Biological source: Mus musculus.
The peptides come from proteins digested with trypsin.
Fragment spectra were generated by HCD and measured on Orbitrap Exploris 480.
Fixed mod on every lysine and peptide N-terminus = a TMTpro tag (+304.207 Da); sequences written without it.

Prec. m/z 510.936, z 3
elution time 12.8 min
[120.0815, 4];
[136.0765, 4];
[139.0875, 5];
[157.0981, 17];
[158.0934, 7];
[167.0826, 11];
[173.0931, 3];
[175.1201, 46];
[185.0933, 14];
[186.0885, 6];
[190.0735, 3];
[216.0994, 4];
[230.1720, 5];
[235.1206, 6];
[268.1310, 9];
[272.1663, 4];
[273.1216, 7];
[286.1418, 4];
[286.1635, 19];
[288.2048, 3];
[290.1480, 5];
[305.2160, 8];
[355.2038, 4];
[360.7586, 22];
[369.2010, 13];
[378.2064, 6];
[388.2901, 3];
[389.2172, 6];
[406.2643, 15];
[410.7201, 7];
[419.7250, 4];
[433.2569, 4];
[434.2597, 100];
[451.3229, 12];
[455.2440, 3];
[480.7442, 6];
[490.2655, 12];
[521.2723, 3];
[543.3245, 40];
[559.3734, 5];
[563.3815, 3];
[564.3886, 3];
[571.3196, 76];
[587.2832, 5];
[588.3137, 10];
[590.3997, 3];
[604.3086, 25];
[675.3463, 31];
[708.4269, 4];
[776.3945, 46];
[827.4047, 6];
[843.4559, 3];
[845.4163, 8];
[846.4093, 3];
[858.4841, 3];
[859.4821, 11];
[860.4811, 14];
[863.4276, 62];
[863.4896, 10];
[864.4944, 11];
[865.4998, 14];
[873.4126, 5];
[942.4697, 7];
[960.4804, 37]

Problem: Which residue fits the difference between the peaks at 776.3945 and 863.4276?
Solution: Difference 87.0331, in line with serine (S) (residue mass 87.0320).

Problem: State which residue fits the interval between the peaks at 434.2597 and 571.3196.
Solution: A gap of 137.0599 fits histidine (H), residue mass 137.0589.

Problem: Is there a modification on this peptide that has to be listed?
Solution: No modification to report.

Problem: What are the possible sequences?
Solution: EHPSTANTVDR
Confidence in the match: 0.99

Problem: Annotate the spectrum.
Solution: 175.1201 y1 +R, 290.1480 y2 +D, 389.2172 y3 +V, 490.2655 y4 +T, 604.3086 y5 +N, 675.3463 y6 +A, 776.3945 y7 +T, 863.4276 y8 +S, 960.4804 y9 +P, 480.7442 y9^2, 434.2597 b1 +E, 571.3196 b2 +H, 286.1635 b2^2, 378.2064 b4^2 +PS, 521.2723 b7^2 +TAN, 158.0934 y1-17, 273.1216 y2-17, 587.2832 y5-17, 845.4163 y8-18, 942.4697 y9-18, 369.2010 b4-18^2, 419.7250 b5-18^2, 455.2440 b6-18^2, 406.2643 a1, 543.3245 a2, 157.0981 internal PS-28, 167.0826 internal PS-18, 173.0931 internal TA, 185.0933 internal PS, 186.0885 internal AN, 216.0994 internal NT, 235.1206 internal HP, 268.1310 internal PST-18, 286.1418 internal PST, 305.2160 intact tag

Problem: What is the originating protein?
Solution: Mu-type opioid receptor (Oprm1, P42866), residues 372 to 382; number of other genes with the same peptide: 1.

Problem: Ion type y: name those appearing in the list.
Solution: y1, y2, y3, y4, y5, y6, y7, y8 and y9.

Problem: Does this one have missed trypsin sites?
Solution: None were missed.